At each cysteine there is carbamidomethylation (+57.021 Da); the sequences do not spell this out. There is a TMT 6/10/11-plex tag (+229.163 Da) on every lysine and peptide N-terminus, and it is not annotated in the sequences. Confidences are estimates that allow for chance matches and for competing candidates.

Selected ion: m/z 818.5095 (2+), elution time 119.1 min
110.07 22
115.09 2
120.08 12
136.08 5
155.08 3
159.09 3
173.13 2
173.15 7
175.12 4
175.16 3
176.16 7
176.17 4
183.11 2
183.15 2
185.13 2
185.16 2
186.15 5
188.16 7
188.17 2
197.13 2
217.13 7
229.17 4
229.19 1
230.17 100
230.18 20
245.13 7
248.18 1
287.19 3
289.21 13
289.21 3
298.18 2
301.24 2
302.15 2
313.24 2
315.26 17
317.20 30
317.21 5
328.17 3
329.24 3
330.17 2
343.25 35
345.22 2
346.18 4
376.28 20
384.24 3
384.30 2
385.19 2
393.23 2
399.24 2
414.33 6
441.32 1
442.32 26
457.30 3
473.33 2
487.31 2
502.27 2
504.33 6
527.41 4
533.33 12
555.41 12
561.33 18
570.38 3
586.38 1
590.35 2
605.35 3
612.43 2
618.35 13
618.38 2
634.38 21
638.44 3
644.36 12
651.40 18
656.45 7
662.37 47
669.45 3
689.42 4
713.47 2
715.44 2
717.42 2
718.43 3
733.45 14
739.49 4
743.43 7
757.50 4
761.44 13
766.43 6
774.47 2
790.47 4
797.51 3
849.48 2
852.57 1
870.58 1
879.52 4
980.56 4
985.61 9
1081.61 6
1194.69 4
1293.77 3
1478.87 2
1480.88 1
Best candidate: LVLTTLDFQK
Posterior probability: 0.99
Theoretical neutral mass: 1635.0013 Da; Backbone bonds with an ion: 9 of 9; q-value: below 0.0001; Protein's organism: Homo sapiens; Observed mass: 1635.004 Da
What each peak is: 230.17 = whole tag; 343.25 = b1; 442.32 = b2; 634.38 = y3-NH3; 376.28 = y1; 651.40 = y3; 315.26 = a1; 555.41 = b3; 120.08 = imm. F; 985.61 = b7; 656.45 = b4; 766.43 = y4; 414.33 = a2; 1081.61 = y7; 504.33 = y2; 757.50 = b5; 1194.69 = y8; 980.56 = y6; 739.49 = b5-H2O; 879.52 = y5; 527.41 = a3; 1293.77 = y9; 638.44 = b4-H2O; 487.31 = y2-NH3; 330.17 = internal TLD; 870.58 = b6; 852.57 = b6-H2O

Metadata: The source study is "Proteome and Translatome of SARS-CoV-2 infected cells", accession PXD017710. Taxonomy: Homo sapiens. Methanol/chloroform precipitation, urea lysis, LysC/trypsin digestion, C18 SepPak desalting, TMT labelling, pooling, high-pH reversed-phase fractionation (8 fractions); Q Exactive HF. Sample conditions: run type: fraction series; material: cells; fraction: 7. The protease used was trypsin. Tandem mass spectra were obtained on Q Exactive HF by means of HCD fragmentation.